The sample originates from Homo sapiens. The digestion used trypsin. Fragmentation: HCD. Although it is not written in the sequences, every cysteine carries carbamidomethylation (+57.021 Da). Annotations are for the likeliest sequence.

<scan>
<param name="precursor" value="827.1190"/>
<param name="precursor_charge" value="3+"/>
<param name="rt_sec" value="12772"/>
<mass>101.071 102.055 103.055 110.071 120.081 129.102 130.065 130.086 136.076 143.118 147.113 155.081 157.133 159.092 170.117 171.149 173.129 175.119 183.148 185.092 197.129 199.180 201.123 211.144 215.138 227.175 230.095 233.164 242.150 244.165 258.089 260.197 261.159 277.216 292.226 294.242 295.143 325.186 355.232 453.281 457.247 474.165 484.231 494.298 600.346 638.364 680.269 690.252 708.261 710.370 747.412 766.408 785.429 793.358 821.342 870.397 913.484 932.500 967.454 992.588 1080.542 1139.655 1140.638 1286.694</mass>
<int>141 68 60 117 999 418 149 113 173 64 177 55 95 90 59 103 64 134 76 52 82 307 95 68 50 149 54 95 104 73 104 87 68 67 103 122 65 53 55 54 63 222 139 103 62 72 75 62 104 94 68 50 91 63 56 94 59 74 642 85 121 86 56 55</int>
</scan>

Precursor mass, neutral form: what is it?
2478.335 Da, from (m/z − 1.00728) × 3.

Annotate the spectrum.
mz,ion
147.11,y1 +K
260.20,y2 +I
494.30,y4 +SF
710.37,y6 +TD
870.40,y7 +C
967.45,y8 +P
484.23,y8++
1080.54,y9 +L
227.18,b2 +IL
355.23,b3 +Q
992.59,b11
1139.66,b12 +F
129.10,y1-H2O
130.09,y1-NH3
199.18,a2
155.08,internal GP
183.15,internal LP-CO
211.14,internal LP
230.10,internal PC-CO
233.16,internal LF-CO
242.15,internal LQ
258.09,internal PC
261.16,internal LF
295.14,internal FF
325.19,internal GPGL
474.17,internal PCTD
708.26,internal PCTDSF
101.07,imm Q
120.08,imm F

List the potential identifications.
ILQGGAKGPGLFFILPCTDSFIK (99%)

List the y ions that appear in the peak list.
y1, y2, y4, y6, y7, y8 and y9.

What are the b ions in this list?
b2, b3, b11 and b12.